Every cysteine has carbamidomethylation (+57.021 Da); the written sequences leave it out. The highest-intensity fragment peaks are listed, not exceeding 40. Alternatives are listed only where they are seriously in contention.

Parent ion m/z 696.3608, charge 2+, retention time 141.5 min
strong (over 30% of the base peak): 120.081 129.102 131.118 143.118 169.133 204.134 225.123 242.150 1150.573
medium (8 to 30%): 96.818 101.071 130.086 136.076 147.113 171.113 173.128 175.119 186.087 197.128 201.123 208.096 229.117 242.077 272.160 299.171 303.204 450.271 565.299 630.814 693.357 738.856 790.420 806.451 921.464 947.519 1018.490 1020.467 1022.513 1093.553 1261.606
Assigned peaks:
147.113 y1 +K
204.134 y2 +G
303.204 y3 +V
450.271 y4 +F
565.299 y5 +D
693.357 y6 +Q
921.464 y8 +DL
1022.513 y9 +T
1093.553 y10 +A
1150.573 y11 +G
242.150 b2 +IQ
299.171 b3 +G
129.102 y1-H2O
130.086 y1-NH3
1261.606 y12-NH3
630.814 y12-H2O++
225.123 b2-NH3
186.087 internal-QG
201.123 internal-DL-CO
229.117 internal-DL
101.071 Imm-Q
120.081 Imm-F
Top hit: IQGATDLQDFVGK
ID confidence: confident, 99%
Precursor error: -1.6 ppm; Explained intensity: 63%; Order not shown by the fragments: I1-Q2, D6-L7

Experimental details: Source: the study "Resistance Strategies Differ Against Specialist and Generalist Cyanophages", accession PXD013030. The sample: organism: Synechococcus; treatment: cyanophage infection. Digestion was done with trypsin. These are HCD spectra acquired on Q Exactive.